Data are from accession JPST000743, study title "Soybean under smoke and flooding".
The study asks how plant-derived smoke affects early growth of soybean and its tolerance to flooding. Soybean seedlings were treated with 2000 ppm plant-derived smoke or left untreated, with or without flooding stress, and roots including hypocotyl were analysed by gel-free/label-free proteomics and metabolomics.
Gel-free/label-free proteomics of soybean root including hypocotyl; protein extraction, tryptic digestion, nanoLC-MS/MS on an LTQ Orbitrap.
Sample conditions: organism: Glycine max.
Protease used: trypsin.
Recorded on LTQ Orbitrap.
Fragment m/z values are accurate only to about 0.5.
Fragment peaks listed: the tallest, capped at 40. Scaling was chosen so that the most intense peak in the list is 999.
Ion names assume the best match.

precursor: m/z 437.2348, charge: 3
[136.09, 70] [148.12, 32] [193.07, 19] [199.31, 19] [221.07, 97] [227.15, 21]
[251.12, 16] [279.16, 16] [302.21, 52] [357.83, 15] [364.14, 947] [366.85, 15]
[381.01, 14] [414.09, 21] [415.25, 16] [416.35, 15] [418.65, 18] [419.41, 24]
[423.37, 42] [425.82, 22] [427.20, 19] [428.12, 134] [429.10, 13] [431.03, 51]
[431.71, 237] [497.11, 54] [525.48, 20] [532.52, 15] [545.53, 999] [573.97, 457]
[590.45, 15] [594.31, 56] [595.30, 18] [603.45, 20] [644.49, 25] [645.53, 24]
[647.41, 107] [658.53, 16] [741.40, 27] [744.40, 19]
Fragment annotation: y5 603.45, y5++ 302.21, y7++ +IE 423.37, y8++ +F 497.11, y9++ +P 545.53, y9+++ 364.14, y10++ +G 573.97, b2 +YG 221.07
ID: YGPFIESVNKR (prob. 0.99)
Modified residues: none
Chemical formula: C60H92N16O17
Cleavages seen: 5 of 10
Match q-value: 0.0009
Observed mass: 1308.683 Da
Order not shown by the fragments: I5-E6, S7-R11